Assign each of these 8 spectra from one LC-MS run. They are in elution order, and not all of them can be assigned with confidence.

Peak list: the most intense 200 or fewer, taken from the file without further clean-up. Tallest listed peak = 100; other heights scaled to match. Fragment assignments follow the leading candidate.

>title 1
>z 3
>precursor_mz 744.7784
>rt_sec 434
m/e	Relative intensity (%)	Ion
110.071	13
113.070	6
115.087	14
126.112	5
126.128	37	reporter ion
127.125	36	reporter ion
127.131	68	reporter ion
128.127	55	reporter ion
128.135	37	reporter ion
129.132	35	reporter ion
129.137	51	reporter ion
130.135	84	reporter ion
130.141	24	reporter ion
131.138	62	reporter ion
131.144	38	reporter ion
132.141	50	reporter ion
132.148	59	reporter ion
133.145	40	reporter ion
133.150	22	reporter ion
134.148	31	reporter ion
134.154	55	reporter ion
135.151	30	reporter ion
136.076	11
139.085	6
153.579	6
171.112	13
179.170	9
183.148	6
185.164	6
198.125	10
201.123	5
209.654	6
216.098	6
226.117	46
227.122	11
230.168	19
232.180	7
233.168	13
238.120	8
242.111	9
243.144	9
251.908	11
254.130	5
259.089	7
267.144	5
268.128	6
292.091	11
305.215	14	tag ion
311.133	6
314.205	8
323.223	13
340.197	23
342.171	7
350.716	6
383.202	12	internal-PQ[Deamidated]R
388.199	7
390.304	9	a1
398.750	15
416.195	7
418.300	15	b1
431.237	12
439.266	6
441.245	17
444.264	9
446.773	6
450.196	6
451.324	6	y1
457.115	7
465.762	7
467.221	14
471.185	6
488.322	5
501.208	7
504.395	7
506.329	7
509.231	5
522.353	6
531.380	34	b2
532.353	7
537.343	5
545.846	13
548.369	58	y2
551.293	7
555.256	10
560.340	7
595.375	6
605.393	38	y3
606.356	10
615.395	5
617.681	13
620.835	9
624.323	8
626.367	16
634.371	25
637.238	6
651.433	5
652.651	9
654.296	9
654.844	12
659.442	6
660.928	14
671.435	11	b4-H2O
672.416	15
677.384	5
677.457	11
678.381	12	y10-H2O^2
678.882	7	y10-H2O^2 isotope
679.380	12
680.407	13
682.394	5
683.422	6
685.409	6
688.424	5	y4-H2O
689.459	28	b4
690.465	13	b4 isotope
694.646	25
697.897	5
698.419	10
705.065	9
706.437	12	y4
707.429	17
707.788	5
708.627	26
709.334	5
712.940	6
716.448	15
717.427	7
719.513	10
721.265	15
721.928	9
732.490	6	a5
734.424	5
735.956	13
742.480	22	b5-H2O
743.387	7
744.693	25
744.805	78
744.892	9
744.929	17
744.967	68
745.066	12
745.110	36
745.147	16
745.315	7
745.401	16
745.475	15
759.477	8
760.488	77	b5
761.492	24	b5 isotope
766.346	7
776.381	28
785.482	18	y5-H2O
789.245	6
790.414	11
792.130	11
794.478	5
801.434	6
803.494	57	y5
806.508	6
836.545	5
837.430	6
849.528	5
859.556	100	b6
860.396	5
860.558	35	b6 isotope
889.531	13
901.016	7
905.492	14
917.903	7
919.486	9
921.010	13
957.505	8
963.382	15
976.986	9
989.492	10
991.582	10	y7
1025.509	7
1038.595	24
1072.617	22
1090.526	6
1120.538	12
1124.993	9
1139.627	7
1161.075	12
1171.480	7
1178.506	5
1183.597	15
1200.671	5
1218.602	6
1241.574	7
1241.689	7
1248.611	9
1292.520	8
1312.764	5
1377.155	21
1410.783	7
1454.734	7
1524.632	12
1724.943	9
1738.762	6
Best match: [TMTpro]-LIGTAVPQ[Deamidated]RTSPTGPK[TMTpro]
Match probability: 70%
Other possibilities: [TMTpro]-LIGTAVPQRTSPTGPK[TMTpro] selected as M+1, probability 20%

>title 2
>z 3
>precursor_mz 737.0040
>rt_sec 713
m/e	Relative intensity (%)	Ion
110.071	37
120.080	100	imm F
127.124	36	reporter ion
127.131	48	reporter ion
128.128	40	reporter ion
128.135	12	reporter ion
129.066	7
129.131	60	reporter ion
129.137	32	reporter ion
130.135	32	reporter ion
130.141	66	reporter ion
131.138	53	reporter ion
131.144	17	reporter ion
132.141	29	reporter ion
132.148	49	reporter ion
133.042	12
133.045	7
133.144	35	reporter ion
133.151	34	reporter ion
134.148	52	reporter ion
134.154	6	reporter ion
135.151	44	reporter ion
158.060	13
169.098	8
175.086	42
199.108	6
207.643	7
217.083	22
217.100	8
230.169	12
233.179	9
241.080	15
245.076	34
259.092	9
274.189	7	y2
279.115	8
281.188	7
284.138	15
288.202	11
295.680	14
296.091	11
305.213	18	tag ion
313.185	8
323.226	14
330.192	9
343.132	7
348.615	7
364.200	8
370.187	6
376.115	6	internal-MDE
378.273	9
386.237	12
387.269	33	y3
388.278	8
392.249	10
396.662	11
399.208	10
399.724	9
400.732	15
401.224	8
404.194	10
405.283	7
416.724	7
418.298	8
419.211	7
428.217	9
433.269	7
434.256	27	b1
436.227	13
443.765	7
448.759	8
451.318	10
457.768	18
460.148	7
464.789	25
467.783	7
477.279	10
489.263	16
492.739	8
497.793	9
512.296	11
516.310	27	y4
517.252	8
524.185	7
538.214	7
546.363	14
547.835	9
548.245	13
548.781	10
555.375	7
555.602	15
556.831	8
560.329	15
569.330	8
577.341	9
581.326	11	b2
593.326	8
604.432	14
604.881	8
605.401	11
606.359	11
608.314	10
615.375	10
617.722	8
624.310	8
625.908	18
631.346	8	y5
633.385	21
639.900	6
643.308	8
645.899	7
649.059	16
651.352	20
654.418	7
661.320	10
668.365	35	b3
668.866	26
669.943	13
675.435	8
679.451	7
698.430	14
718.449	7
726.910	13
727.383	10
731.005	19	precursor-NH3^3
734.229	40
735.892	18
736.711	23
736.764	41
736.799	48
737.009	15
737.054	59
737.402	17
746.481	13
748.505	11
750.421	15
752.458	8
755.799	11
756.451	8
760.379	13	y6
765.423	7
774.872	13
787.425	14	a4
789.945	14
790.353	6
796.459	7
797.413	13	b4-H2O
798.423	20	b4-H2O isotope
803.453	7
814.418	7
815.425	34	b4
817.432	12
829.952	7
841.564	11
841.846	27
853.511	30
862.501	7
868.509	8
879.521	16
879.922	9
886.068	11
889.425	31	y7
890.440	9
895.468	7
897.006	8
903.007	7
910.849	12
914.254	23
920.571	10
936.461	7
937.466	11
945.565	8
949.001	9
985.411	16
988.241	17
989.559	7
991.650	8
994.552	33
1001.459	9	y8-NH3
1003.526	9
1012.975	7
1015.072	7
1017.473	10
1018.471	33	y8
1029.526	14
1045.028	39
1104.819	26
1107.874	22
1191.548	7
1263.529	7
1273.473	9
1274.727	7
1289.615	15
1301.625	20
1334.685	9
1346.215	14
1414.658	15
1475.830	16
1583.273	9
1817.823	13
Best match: [TMTpro]-EFSFMDEEEEDEIRV selected as M+1
Match probability: 99%
Chemical formula: C89[13C]7H143N19[15N]2O36S

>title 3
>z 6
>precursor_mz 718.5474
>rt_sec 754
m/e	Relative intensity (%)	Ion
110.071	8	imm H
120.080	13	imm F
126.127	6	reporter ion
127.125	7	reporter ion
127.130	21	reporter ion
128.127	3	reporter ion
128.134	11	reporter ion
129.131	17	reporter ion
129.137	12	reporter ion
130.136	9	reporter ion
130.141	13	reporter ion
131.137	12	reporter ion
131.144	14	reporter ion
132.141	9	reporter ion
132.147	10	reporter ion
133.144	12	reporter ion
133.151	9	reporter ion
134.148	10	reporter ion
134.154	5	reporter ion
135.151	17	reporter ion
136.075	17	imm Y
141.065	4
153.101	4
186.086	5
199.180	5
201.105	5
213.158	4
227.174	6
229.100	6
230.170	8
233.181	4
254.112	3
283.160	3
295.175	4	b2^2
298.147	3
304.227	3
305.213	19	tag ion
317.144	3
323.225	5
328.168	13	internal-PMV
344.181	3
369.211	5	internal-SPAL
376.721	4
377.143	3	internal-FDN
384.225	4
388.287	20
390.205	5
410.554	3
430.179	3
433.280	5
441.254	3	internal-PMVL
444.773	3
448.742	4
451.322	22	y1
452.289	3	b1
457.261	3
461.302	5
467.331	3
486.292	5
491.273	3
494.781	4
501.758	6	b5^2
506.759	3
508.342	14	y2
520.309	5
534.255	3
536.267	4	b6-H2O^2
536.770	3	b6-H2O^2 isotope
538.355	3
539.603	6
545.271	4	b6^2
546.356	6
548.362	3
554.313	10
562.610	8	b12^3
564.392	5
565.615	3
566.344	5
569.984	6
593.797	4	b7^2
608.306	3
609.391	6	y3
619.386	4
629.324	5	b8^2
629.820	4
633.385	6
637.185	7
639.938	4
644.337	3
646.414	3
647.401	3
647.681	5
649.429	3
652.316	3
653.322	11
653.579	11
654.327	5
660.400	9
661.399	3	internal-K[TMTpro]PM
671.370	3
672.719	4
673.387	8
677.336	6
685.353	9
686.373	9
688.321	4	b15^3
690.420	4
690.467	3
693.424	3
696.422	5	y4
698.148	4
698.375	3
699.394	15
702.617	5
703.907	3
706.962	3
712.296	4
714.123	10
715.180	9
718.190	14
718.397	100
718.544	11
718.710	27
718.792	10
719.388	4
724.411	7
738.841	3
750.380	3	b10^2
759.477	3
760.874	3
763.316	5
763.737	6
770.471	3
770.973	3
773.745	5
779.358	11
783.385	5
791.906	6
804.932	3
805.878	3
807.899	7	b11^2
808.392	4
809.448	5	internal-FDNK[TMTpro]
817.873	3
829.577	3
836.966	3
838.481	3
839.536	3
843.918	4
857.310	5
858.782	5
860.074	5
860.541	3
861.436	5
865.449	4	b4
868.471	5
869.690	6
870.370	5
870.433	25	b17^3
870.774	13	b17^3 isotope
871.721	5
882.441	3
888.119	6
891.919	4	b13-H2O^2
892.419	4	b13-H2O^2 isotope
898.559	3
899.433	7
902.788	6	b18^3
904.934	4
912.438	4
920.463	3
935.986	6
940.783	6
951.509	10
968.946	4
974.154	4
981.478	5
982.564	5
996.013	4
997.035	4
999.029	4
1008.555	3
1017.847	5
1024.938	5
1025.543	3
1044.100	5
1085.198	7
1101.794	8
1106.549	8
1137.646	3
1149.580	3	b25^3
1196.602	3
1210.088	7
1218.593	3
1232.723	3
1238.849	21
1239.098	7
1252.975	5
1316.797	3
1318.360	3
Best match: [TMTpro]-FHEFHSPALEDADFDNK[TMTpro]PMVLLVGQYSTGK[TMTpro] selected as M+1
Match probability: 90%
Chemical formula: C178[13C]21H301N41[15N]6O56S

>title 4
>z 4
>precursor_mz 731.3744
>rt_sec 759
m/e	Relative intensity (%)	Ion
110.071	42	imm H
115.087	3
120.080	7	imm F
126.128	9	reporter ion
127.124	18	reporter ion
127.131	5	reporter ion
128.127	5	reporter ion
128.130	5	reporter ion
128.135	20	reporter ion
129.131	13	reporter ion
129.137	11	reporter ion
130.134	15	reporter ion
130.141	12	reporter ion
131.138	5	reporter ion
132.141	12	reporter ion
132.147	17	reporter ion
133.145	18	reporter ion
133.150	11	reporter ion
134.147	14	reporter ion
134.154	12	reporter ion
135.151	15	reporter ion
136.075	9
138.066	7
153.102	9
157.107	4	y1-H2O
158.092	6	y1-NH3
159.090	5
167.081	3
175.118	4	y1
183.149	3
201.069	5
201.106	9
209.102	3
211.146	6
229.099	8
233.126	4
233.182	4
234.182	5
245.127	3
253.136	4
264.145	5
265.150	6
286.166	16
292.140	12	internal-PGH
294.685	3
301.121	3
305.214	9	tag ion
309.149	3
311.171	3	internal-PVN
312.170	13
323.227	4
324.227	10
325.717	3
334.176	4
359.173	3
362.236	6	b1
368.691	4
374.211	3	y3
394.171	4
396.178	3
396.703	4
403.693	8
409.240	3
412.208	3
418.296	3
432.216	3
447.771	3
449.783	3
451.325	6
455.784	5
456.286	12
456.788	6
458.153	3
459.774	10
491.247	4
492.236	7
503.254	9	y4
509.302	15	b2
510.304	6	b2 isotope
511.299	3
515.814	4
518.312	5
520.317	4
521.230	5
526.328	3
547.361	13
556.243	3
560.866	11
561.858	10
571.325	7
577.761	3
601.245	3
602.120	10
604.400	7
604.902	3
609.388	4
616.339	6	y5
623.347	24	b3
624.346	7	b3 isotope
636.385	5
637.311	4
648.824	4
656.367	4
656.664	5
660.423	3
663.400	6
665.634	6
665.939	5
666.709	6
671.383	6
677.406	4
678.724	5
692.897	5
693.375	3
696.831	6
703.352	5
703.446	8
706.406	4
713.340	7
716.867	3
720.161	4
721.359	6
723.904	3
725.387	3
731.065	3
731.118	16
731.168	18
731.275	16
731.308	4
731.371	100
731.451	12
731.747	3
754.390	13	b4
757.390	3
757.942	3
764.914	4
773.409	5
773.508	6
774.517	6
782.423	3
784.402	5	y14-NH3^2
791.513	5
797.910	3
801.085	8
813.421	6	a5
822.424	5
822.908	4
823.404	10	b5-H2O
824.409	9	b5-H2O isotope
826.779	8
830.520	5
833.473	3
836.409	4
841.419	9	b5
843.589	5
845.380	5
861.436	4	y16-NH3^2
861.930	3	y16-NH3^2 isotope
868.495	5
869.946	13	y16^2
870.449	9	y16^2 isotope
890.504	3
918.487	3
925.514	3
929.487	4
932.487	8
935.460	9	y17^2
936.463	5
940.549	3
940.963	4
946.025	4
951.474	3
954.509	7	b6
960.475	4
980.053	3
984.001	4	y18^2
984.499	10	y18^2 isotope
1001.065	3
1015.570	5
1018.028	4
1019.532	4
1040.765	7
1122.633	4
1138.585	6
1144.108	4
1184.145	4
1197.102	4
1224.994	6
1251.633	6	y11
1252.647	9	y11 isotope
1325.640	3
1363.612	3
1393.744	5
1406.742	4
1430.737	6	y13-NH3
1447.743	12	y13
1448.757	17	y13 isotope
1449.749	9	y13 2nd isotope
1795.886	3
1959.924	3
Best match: [TMTpro]-GFNMSIPMPGHPVNFSSVTLEQAR selected as M+2
Match probability: 99%
Chemical formula: C123[13C]7H203N33[15N]2O37S2

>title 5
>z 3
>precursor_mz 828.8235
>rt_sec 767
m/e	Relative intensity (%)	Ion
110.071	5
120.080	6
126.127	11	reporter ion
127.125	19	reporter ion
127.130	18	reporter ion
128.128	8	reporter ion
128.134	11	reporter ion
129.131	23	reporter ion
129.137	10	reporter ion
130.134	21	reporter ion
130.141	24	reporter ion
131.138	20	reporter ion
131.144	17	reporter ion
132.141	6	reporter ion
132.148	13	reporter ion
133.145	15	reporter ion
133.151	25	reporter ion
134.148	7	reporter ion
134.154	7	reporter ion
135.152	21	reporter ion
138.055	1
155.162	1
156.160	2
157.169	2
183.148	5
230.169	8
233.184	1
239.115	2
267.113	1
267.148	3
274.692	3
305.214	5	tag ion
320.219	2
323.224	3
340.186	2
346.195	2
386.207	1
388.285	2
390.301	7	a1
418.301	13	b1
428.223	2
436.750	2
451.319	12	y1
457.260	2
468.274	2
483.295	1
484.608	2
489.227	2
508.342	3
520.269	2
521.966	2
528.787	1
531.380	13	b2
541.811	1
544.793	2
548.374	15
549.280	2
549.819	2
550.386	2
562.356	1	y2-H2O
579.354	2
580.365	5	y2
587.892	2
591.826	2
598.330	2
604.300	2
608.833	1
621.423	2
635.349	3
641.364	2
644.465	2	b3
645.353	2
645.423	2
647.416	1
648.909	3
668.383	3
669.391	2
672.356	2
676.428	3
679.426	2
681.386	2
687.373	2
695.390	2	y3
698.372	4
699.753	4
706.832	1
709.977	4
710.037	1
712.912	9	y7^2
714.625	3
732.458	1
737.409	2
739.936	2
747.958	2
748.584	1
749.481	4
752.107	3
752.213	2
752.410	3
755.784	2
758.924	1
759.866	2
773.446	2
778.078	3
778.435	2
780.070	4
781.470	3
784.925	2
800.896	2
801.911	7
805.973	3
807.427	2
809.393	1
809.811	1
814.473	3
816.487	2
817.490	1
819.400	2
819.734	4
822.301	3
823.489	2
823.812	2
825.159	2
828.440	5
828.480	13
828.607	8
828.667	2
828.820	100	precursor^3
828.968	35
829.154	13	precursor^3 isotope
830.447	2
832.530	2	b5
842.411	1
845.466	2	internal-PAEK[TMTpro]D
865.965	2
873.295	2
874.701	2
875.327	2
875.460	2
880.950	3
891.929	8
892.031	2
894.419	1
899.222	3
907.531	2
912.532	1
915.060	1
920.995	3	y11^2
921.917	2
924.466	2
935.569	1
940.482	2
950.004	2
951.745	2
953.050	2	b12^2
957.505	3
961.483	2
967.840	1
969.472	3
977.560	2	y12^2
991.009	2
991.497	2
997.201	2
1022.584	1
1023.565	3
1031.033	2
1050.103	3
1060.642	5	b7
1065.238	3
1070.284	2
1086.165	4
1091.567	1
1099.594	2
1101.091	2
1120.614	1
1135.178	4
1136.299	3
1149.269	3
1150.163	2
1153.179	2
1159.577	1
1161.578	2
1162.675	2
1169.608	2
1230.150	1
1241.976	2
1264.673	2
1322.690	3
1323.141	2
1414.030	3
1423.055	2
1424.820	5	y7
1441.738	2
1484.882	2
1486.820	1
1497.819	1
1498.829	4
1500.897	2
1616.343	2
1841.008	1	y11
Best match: [TMTpro]-ILLGMLDPAEK[TMTpro]DEK[TMTpro]
Match probability: 50%
Other possibilities: anything else, probability 50%

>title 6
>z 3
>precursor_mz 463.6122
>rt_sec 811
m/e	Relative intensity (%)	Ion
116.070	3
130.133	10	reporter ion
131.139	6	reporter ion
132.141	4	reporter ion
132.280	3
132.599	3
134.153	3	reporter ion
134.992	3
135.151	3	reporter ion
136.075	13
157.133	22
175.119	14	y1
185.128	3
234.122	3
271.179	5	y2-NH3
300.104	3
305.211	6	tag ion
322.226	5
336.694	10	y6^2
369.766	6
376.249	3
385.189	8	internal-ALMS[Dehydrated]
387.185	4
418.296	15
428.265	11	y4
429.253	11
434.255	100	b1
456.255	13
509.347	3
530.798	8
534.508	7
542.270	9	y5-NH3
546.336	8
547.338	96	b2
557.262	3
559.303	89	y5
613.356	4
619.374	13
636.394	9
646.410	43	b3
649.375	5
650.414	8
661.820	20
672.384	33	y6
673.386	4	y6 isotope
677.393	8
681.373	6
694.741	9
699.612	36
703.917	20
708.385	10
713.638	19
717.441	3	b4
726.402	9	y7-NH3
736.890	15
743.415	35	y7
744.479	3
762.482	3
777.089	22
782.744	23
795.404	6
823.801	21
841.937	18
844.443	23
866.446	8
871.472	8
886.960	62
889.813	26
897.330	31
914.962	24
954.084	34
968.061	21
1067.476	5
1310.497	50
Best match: [TMTpro]-ELVALMS[Dehydrated]AIR
Match probability: 85%
Other possibilities: anything else, probability 15%
Chemical formula: C56[13C]7H110N14[15N]2O16S
Precursor mass error: -2.5 ppm

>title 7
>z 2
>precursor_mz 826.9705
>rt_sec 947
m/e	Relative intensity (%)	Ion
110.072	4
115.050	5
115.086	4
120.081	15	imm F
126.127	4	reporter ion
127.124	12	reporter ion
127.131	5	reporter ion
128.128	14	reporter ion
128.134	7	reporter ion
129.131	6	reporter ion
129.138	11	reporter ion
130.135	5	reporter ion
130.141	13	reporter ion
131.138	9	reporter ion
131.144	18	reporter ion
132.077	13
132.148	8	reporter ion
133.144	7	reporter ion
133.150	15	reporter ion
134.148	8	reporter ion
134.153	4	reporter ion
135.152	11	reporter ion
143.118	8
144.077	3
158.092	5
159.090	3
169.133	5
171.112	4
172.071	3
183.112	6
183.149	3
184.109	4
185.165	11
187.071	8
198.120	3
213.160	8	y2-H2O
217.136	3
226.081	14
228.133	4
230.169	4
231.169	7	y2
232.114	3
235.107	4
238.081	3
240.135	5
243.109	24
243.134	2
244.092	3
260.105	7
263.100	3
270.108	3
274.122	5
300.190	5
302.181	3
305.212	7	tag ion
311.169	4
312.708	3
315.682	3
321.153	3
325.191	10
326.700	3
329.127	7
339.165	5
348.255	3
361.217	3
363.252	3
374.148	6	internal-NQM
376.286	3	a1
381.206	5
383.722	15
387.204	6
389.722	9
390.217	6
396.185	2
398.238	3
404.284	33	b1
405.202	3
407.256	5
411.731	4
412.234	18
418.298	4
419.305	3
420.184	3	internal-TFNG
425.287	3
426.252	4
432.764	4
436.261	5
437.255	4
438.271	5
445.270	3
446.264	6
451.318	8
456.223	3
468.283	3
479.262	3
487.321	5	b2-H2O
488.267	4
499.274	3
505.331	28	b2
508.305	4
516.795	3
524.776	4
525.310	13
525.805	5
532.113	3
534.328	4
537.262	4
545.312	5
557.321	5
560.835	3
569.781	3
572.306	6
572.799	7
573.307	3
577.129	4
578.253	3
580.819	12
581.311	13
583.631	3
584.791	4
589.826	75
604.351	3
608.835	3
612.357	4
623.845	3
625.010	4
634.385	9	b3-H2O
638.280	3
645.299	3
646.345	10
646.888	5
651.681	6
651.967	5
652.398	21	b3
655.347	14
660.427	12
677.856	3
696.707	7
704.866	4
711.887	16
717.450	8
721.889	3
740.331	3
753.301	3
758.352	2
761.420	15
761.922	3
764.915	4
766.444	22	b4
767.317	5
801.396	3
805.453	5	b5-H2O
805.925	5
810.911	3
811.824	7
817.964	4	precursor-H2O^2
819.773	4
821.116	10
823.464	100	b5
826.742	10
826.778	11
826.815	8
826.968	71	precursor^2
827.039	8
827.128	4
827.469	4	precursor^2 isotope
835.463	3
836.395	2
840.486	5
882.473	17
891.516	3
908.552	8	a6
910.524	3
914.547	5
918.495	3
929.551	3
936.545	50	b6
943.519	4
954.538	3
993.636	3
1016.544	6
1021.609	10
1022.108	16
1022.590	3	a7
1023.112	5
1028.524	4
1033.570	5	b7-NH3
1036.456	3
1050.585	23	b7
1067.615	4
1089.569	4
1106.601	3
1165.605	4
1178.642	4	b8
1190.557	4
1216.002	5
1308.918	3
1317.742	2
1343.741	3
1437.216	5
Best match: [TMTpro]-VTFNGLNQMIVI
Match probability: 99%
Chemical formula: C69[13C]7H126N16[15N]2O20S
Precursor mass error: -1.7 ppm

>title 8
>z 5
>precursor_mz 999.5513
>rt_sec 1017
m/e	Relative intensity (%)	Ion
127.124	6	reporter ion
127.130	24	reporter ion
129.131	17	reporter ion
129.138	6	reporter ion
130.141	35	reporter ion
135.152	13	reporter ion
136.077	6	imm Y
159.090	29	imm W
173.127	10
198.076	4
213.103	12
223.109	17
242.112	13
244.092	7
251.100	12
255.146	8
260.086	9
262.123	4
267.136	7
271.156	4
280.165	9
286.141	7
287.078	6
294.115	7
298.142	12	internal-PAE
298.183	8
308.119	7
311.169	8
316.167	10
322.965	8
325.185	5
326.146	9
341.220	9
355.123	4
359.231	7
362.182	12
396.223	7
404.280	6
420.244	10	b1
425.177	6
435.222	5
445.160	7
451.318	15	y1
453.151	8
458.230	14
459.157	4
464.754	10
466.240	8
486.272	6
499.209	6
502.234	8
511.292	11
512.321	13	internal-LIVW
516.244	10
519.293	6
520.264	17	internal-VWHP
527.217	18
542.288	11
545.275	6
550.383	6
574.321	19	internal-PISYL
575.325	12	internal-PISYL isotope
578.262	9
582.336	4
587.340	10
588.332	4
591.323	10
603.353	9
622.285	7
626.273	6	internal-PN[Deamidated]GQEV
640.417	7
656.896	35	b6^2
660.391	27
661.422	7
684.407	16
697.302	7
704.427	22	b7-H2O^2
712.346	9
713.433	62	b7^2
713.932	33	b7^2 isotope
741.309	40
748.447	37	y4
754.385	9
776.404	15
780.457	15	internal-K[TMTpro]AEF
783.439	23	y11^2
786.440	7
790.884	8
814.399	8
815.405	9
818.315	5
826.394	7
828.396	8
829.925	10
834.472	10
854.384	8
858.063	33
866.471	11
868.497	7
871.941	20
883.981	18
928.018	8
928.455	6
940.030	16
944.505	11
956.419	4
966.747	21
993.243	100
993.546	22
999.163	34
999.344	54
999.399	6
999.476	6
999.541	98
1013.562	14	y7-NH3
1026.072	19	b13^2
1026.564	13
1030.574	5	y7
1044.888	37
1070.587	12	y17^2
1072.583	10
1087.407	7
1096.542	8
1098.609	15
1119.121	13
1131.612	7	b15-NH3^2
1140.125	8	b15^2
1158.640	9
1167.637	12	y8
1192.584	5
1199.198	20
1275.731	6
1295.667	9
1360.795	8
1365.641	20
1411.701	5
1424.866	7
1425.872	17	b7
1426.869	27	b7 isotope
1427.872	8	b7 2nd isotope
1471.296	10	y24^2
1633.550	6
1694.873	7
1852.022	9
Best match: [TMTpro]-DK[TMTpro]AEFILPN[Deamidated]GQEVDLPISYLTSVSSLIVWHPANPAEK[TMTpro] selected as M+2
Match probability: 85%
Other possibilities: [TMTpro]-DK[TMTpro]AEFILPNGQ[Deamidated]EVDLPISYLTSVSSLIVWHPANPAEK[TMTpro] selected as M+2, probability 5%
Chemical formula: C211[13C]21H363N47[15N]6O67

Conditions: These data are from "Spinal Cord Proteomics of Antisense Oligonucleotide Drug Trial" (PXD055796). Organism of origin: Homo sapiens. Sample details: run type: fraction series; material: spinal cord tissue; extract: high-pH reversed-phase peptide fraction; fraction: 23. Proteolytic enzyme: trypsin. Spectra from Orbitrap Astral, fragmentation method HCD.